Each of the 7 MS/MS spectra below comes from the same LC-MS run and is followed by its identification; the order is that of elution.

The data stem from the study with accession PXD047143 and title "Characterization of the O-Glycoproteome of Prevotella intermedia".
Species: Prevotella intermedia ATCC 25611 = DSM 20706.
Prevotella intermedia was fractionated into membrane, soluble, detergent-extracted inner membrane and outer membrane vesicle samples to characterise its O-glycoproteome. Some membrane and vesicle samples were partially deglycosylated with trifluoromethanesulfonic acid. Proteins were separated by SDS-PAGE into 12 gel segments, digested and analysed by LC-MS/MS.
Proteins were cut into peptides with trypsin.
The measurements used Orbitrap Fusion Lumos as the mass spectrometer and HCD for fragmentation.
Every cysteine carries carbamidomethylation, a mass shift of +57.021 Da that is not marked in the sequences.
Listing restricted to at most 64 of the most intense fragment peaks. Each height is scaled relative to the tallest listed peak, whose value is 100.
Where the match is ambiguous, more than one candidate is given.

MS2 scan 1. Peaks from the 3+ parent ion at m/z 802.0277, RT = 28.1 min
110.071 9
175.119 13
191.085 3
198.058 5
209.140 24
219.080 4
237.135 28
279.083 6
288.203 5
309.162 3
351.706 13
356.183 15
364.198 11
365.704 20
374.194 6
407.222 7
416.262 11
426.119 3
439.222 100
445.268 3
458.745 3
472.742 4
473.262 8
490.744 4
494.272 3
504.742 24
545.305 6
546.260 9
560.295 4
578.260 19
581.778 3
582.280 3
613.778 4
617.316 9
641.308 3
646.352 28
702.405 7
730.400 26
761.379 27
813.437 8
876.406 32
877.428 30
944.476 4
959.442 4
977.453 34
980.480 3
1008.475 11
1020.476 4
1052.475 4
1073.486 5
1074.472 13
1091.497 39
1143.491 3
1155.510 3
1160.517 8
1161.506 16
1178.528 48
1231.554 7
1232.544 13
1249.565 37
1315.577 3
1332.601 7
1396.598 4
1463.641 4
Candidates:
#1 HVHVSGLM[Oxidation]MM[Oxidation]ASNTDDTEQIR (prob. 0.99)
Cleavages seen: 19 of 20
Annotated peaks:
| m/z | ion |
|---|---|
| 175.119 | y1 |
| 288.203 | y2 |
| 416.262 | y3 |
| 545.305 | y4 |
| 646.352 | y5 |
| 761.379 | y6 |
| 876.406 | y7 |
| 977.453 | y8 |
| 1091.497 | y9 |
| 1178.528 | y10 |
| 1249.565 | y11 |
| 1396.598 | y12 |
| 237.135 | b2 |
| 374.194 | b3 |
| 473.262 | b4 |
| 560.295 | b5 |
| 617.316 | b6 |
| 309.162 | b6 2+ |
| 730.400 | b7 |
| 365.704 | b7 2+ |
| 877.428 | b8 |
| 439.222 | b8 2+ |
| 1008.475 | b9 |
| 504.742 | b9 2+ |
| 1155.510 | b10 |
| 578.260 | b10 2+ |
| 613.778 | b11 2+ |
| 959.442 | y8-H2O |
| 1073.486 | y9-H2O |
| 1074.472 | y9-NH3 |
| 1160.517 | y10-H2O |
| 1161.506 | y10-NH3 |
| 1231.554 | y11-H2O |
| 1232.544 | y11-NH3 |
| 1332.601 | y12-CH4SO |
| 1463.641 | y13-CH4SO |
| 356.183 | b3-H2O |
| 813.437 | b8-CH4SO |
| 944.476 | b9-CH4SO |
| 209.140 | a2 |
| 445.268 | a4 |
| 702.405 | a7 |
| 980.480 | a9 |
| 191.085 | internal M[Oxidation]A-CO |
| 219.080 | internal M[Oxidation]A |
| 279.083 | internal M[Oxidation]M |
| 426.119 | internal M[Oxidation]MM[Oxidation] |
| 110.071 | immonium H |

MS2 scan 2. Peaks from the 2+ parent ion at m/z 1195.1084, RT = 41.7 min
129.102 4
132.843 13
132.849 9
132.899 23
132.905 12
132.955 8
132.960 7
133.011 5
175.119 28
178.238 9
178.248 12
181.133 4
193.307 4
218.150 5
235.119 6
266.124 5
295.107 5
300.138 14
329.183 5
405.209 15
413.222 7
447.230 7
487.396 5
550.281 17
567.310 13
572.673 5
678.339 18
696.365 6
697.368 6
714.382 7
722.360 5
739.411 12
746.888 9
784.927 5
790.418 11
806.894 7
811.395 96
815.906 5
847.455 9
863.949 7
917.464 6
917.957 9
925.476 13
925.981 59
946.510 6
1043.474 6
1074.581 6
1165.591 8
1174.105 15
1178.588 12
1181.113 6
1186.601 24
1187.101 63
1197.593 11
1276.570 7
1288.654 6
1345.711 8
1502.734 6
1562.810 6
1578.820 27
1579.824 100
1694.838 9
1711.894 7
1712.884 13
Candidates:
#1 [Gln->pyro-Glu]-QLSLDRDPHGNVQVSLIETER (prob. 0.90)
Cleavages seen: 8 of 20
Species: Prevotella intermedia
Annotated peaks:
| m/z | ion |
|---|---|
| 175.119 | y1 |
| 405.209 | y3 |
| 847.455 | y7 |
| 946.510 | y8 |
| 1074.581 | y9 |
| 1578.820 | y14 |
| 925.476 | y16 2+ |
| 696.365 | b6 |
| 811.395 | b7 |
| 722.360 | b13 2+ |
| 806.894 | b15-NH3 2+ |
| 1186.601 | prec-NH3 2+ |
| 1187.101 | prec-NH3 2+ iso1 |

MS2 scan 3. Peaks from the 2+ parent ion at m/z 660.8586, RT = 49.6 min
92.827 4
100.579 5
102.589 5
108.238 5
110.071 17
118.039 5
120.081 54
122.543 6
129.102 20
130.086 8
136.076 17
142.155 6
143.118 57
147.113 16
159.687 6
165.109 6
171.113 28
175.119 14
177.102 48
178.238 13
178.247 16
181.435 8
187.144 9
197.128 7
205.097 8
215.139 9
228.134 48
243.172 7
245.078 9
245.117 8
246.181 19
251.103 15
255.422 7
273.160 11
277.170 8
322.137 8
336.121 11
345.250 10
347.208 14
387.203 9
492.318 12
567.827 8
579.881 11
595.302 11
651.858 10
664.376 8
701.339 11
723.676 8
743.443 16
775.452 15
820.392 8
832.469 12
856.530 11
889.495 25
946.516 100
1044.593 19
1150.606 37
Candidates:
#1 GLGFGGGPWFVVK (prob. 0.99)
Cleavages seen: 10 of 12
Annotated peaks:
| m/z | ion |
|---|---|
| 147.113 | y1 |
| 246.181 | y2 |
| 345.250 | y3 |
| 492.318 | y4 |
| 775.452 | y6 |
| 832.469 | y7 |
| 889.495 | y8 |
| 946.516 | y9 |
| 1150.606 | y11 |
| 171.113 | b2 |
| 228.134 | b3 |
| 129.102 | y1-H2O |
| 130.086 | y1-NH3 |
| 143.118 | a2 |
| 651.858 | prec-H2O 2+ |
| 177.102 | internal GF-CO |
| 205.097 | internal GF |
| 120.081 | immonium F |

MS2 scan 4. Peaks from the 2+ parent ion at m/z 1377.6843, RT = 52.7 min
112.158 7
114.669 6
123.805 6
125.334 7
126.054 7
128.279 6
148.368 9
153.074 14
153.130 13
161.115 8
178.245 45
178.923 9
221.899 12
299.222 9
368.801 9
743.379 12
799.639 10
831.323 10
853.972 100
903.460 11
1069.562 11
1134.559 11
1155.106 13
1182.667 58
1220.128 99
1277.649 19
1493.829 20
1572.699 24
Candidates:
#1 AEDMPFLEDGRPVDLVLNPMGVPSR (prob. 0.90)
Cleavages seen: 7 of 24
Species: Prevotella intermedia
Annotated peaks:
| m/z | ion |
|---|---|
| 743.379 | y7 |
| 1069.562 | y10 |
| 1182.667 | y11 |
| 1493.829 | y14 |
| 853.972 | y16 2+ |
| 1220.128 | y22 2+ |
| 1277.649 | y23 2+ |
| 1572.699 | b14 |

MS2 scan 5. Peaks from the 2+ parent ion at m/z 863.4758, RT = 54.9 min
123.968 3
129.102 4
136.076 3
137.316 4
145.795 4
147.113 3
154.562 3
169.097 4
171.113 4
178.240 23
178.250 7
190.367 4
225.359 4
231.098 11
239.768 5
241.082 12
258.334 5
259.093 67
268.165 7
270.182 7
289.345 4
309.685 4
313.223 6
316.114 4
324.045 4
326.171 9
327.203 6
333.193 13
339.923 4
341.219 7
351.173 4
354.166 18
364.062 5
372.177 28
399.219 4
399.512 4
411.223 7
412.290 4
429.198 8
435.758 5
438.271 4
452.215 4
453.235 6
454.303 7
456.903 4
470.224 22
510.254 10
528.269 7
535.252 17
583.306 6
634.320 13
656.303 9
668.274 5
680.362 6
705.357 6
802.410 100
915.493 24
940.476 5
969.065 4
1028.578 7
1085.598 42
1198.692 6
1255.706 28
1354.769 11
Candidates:
#1 EEIVGLGIIPAVSDWK (prob. 0.99)
Cleavages seen: 13 of 15
Species: Prevotella intermedia
Annotated peaks:
| m/z | ion |
|---|---|
| 147.113 | y1 |
| 333.193 | y2 |
| 535.252 | y4 |
| 634.320 | y5 |
| 705.357 | y6 |
| 802.410 | y7 |
| 915.493 | y8 |
| 1028.578 | y9 |
| 1085.598 | y10 |
| 1198.692 | y11 |
| 1255.706 | y12 |
| 1354.769 | y13 |
| 259.093 | b2 |
| 372.177 | b3 |
| 528.269 | b5 |
| 129.102 | y1-H2O |
| 241.082 | b2-H2O |
| 354.166 | b3-H2O |
| 453.235 | b4-H2O |
| 510.254 | b5-H2O |
| 680.362 | b7-H2O |
| 231.098 | a2 |
| 169.097 | internal PA |
| 171.113 | internal GL |
| 268.165 | internal PAV |
| 270.182 | internal IVG |
| 327.203 | internal VGLG |
| 341.219 | internal GLGI |
| 470.224 | internal PAVSD |
| 656.303 | internal PAVSDW |

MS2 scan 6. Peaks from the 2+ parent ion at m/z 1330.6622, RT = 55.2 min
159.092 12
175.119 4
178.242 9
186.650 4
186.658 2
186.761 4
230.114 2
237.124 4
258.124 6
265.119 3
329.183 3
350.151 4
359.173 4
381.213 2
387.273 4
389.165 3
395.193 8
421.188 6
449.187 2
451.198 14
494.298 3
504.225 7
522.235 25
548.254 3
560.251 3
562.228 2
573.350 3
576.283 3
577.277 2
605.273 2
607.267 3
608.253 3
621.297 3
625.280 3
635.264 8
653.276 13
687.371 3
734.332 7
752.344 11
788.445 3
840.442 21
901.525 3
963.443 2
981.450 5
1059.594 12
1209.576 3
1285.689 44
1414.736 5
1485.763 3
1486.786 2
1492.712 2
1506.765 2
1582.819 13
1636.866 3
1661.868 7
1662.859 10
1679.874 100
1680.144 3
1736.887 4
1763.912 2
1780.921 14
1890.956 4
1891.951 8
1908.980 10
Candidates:
#1 TYWAMVQTPPAEPEGTLTNWLVR (prob. 0.99)
Cleavages seen: 17 of 22
Annotated peaks:
| m/z | ion |
|---|---|
| 175.119 | y1 |
| 387.273 | y3 |
| 573.350 | y4 |
| 788.445 | y6 |
| 901.525 | y7 |
| 1059.594 | y9 |
| 1285.689 | y11 |
| 1414.736 | y12 |
| 1485.763 | y13 |
| 1582.819 | y14 |
| 1679.874 | y15 |
| 840.442 | y15 2+ |
| 1780.921 | y16 |
| 1908.980 | y17 |
| 265.119 | b2 |
| 451.198 | b3 |
| 522.235 | b4 |
| 653.276 | b5 |
| 752.344 | b6 |
| 981.450 | b8 |
| 1661.868 | y15-H2O |
| 1662.859 | y15-NH3 |
| 1890.956 | y17-H2O |
| 1891.951 | y17-NH3 |
| 504.225 | b4-H2O |
| 635.264 | b5-H2O |
| 734.332 | b6-H2O |
| 963.443 | b8-H2O |
| 237.124 | a2 |
| 625.280 | a5 |
| 230.114 | internal QT |
| 258.124 | internal WA |
| 329.183 | internal VQT |
| 350.151 | internal YW |
| 359.173 | internal MVQ |
| 389.165 | internal WAM |
| 395.193 | internal PPAE |
| 421.188 | internal YWA |
| 159.092 | immonium W |

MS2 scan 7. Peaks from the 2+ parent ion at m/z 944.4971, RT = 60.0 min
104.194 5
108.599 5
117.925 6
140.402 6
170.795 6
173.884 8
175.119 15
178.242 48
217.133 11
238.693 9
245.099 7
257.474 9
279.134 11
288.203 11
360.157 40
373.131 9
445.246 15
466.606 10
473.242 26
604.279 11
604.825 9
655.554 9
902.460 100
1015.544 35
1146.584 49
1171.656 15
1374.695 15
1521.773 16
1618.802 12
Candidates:
#1 VGLPFDIMLPLTDETAR (prob. 0.90)
Cleavages seen: 6 of 16
Annotated peaks:
| m/z | ion |
|---|---|
| 175.119 | y1 |
| 902.460 | y8 |
| 1015.544 | y9 |
| 1146.584 | y10 |
| 1374.695 | y12 |
| 1521.773 | y13 |
| 360.157 | internal PFD |
| 473.242 | internal LPFD |
| 604.279 | internal PFDIM |